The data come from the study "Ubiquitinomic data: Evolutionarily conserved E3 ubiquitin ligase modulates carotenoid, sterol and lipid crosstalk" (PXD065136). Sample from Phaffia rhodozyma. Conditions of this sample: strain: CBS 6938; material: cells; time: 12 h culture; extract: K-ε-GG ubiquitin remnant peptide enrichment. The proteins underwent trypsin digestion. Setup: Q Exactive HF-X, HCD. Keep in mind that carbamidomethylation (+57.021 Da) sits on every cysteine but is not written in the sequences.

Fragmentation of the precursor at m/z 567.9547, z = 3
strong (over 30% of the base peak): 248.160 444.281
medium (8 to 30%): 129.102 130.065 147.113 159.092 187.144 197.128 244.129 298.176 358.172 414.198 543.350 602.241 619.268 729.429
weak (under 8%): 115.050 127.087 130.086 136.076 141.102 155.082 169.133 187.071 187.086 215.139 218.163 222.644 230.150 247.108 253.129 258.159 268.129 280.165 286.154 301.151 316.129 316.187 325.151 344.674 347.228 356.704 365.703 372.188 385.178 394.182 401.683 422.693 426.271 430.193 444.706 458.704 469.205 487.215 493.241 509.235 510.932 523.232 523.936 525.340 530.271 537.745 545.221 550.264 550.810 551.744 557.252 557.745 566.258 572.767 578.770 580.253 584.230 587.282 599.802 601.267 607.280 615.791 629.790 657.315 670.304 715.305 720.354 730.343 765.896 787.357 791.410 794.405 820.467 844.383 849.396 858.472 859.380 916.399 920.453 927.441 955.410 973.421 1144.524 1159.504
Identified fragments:
ion	m/z
y1 +K	147.113
y2 +T	248.160
y3 +V	347.228
y4 +P	444.281
y4 2+	222.644
y5 +V	543.350
y6 +W	729.429
y7 +E	858.472
y8 2+ +K(+114.04)	550.810
b2 +K(+114.04)D	358.172
b3 +E	487.215
b4 +D	602.241
b5 +K(+114.04)	844.383
b5 2+	422.693
b6 +E	973.421
b7 +W	1159.504
b7 2+	580.253
b8 2+ +V	629.790
y1-H2O	129.102
y1-NH3	130.086
y2-H2O	230.150
y4-H2O	426.271
y5-H2O	525.340
y6-NH3 2+	356.704
y9-NH3 2+	599.802
b3-H2O	469.205
b4-H2O	584.230
b6-H2O	955.410
int VP-CO	169.133
int VP	197.128
int WV-CO	258.159
int PVT-H2O	280.165
int WV	286.154
int PVT	298.176
int EW	316.129
int K(+114.04)E	372.188
immonium W	159.092
Possible identities:
* K(+114.04)DEDK(+114.04)EWVPVTK, 75%
Neutral mass: 1700.842 Da